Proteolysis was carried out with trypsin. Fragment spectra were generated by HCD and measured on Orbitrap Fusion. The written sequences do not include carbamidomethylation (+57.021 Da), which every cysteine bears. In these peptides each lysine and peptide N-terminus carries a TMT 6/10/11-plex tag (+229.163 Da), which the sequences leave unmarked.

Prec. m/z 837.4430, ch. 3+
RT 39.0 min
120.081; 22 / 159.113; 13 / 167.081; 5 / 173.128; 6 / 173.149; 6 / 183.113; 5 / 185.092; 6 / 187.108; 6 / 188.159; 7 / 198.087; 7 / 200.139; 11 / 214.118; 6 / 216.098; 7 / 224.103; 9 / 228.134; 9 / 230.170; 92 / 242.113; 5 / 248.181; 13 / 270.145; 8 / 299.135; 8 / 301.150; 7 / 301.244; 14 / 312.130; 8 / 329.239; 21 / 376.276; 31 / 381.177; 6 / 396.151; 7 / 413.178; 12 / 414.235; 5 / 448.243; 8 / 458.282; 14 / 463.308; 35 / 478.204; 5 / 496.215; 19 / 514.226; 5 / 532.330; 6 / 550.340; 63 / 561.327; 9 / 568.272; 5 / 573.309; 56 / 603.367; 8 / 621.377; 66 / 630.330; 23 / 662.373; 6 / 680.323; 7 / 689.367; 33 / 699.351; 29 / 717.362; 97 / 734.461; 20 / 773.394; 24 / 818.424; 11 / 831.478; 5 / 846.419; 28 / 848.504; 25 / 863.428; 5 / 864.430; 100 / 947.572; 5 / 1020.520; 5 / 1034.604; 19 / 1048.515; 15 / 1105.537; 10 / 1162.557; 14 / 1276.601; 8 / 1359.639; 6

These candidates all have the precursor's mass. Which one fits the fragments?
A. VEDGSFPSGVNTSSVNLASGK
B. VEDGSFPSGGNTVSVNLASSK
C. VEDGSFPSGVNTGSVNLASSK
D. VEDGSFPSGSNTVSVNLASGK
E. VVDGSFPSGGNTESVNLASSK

B = VEDGSFPSGGNTVSVNLASSK.

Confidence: firm, 99%
Labelled peaks: 120.081 is imm(F), 159.113 is int(VS-CO), 167.081 is int(PS-H2O), 185.092 is int(PS), 187.108 is int(VS), 198.087 is int(NT-H2O), 200.139 is int(NL-CO), 214.118 is int(VN), 216.098 is int(NT), 224.103 is int(PSG-H2O), 228.134 is int(NL), 230.170 is whole tag, 242.113 is int(PSG), 299.135 is int(PSGG), 301.150 is int(SVN), 301.244 is a1, 329.239 is b1, 376.276 is y1, 413.178 is int(PSGGN), 414.235 is int(SVNL), 458.282 is b2, 463.308 is y2, 514.226 is int(PSGGNT), 532.330 is y3-H2O, 550.340 is y3, 573.309 is b3, 603.367 is y4-H2O, 621.377 is y4, 630.330 is b4, 689.367 is a5, 699.351 is b5-H2O, 717.362 is b5, 734.461 is y5, 831.478 is y6-NH3, 846.419 is b6-H2O, 848.504 is y6, 864.430 is b6, 947.572 is y7, 1020.520 is a8, 1034.604 is y8, 1048.515 is b8, 1105.537 is b9, 1162.557 is b10, 1276.601 is b11, 1359.639 is b12-H2O